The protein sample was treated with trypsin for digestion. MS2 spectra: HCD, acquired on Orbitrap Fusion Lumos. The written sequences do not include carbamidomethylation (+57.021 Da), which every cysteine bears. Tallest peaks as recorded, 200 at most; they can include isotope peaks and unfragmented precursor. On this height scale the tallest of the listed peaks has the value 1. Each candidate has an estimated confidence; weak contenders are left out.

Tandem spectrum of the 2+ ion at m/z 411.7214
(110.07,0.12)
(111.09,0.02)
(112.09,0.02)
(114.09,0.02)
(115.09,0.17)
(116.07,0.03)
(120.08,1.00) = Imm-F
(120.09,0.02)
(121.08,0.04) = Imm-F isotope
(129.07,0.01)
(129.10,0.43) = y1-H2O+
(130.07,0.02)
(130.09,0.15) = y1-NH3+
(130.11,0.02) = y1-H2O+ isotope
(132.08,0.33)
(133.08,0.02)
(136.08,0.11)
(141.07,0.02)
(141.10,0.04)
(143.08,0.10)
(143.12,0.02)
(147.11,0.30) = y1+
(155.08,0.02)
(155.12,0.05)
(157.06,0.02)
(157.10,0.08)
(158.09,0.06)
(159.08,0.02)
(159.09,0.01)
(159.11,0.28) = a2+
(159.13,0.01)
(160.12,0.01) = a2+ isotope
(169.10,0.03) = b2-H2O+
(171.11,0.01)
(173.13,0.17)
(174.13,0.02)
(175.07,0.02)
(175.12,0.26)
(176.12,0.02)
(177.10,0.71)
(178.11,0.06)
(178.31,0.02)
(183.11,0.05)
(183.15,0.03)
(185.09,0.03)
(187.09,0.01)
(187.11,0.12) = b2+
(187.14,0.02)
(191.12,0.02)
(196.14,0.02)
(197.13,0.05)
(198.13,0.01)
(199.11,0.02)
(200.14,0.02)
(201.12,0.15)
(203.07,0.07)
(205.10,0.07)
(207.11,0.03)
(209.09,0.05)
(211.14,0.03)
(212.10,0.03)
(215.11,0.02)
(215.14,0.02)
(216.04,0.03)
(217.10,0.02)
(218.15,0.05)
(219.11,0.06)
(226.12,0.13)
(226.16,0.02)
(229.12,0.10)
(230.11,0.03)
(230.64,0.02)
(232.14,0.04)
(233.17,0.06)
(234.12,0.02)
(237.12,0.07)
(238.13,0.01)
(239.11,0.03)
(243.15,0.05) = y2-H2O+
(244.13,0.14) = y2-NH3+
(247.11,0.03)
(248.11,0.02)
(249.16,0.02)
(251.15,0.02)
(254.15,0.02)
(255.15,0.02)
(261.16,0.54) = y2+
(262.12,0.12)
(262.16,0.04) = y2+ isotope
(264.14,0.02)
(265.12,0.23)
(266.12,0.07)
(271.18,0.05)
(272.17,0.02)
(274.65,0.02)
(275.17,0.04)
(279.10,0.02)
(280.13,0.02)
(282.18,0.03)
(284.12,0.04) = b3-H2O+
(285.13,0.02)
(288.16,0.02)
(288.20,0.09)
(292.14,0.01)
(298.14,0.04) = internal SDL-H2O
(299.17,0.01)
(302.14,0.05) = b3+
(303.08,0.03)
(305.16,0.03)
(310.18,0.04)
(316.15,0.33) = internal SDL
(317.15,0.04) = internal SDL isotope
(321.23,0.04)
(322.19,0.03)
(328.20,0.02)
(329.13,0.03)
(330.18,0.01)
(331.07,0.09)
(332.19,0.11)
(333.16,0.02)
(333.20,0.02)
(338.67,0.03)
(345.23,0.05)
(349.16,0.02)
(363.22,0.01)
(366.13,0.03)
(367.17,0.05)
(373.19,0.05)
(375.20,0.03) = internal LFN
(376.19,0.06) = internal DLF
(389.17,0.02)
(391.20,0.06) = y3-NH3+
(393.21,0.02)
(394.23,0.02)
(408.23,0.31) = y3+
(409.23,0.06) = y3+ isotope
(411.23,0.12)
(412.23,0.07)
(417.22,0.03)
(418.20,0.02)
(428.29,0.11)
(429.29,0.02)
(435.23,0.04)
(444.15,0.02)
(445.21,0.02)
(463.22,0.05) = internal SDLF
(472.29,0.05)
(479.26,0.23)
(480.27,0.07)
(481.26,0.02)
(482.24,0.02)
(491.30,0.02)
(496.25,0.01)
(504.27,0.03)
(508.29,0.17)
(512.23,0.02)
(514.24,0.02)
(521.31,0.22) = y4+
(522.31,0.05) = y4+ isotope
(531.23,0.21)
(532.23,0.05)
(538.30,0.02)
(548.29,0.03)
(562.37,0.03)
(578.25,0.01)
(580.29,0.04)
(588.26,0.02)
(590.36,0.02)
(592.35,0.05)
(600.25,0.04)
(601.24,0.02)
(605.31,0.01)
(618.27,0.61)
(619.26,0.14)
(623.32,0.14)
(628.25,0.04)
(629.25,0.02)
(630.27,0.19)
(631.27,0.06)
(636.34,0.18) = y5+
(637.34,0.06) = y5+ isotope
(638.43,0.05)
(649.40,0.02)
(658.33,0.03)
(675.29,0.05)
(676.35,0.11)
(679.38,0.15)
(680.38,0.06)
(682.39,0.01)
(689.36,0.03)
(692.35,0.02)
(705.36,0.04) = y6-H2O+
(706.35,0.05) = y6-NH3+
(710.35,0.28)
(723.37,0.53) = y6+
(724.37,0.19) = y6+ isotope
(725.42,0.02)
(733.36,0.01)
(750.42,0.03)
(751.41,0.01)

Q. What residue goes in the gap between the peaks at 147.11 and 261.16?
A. The peaks are 114.05 apart, matching asparagine (N) with residue mass 114.04.

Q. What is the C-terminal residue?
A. Lysine, symbol K.

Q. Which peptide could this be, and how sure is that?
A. VSDLFNK
Conf.: 99%

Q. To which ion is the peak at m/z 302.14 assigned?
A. m/z: 302.14 | Ion: b3+ | Description: the first 3 residues (VSD), charge 1+

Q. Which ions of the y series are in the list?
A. y1, y2, y3, y4, y5 and y6.